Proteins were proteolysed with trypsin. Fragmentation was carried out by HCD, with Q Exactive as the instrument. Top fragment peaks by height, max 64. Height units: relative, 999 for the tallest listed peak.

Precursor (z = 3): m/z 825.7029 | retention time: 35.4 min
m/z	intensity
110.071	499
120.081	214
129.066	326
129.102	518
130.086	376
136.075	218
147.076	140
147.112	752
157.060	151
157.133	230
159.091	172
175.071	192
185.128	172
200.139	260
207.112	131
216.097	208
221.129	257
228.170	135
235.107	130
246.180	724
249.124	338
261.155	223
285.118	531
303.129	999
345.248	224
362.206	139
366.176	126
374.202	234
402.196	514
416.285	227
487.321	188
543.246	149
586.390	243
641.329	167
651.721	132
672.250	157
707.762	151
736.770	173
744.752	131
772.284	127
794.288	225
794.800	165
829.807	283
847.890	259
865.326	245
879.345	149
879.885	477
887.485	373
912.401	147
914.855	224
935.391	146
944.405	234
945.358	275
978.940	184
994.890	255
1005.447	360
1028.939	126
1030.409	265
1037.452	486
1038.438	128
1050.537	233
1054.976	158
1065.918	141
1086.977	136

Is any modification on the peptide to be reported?
Yes, it is modified: oxidation on M10.

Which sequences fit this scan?
SSQVWEGHDM[+15.9949]DHYADDVAAVVK, probability 99%

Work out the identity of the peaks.
imm H at 110.071; y1-H2O at 129.102; y1-NH3 at 130.086; imm Y at 136.075; a2 at 147.076; y1 at 147.112; b2-H2O at 157.060; imm W at 159.091; b2 at 175.071; int(YA-CO) at 207.112; int(SQ) at 216.097; y2-H2O at 228.170; int(YA) at 235.107; y2 at 246.180; b3-H2O at 285.118; b3 at 303.129; y3 at 345.248; a4 at 374.202; b4 at 402.196; y4 at 416.285; y5 at 487.321; y6 at 586.390; b13^2+ at 794.800; y16-CH4SO^2+ at 847.890; y16^2+ at 879.885; y9 at 887.485; y17-H2O^2+ at 935.391; y17^2+ at 944.405; b16^2+ at 945.358; b17^2+ at 994.890; y18-CH4SO^2+ at 1005.447; y18-NH3^2+ at 1028.939; b18^2+ at 1030.409; y18^2+ at 1037.452; y10 at 1050.537; y19-CH4SO^2+ at 1054.976; b19^2+ at 1065.918; y19^2+ at 1086.977